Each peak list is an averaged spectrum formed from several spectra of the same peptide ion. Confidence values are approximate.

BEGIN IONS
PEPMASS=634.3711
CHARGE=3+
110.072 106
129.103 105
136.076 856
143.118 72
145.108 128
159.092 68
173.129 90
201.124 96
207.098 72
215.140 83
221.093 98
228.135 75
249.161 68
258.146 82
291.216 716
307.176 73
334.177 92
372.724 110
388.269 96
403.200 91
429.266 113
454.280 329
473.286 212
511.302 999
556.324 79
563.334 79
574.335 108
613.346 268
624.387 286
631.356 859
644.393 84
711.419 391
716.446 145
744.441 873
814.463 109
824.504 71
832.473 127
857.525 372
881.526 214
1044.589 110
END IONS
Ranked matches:
1. (itraq4)-VSAATGIIYGLSLGYK(itraq4) | 99%
PTMs: an iTRAQ 4-plex tag on the N-terminus and an iTRAQ 4-plex tag on K16
Formula: C83[13C]6H145N19[15N]2O24
Matched intensity: 83%
Ion assignments: 511.302 = y3, 744.441 = b7, 631.356 = b6, 136.076 = imm. Y, 291.216 = y1, 711.419 = y5, 857.525 = b8, 454.280 = y2, 624.387 = y4, 613.346 = b6-H2O, 881.526 = y7, 473.286 = b4, 716.446 = a7, 145.108 = intact tag, 1044.589 = y8, 574.335 = b5, 221.093 = YG internal, 201.124 = LS internal, 334.177 = IYG internal, 173.129 = LS-CO internal, 258.146 = GLS internal, 556.324 = b5-H2O, 824.504 = y6

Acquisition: Source species: Plasmodium falciparum. The spectra were recorded with HCD fragmentation.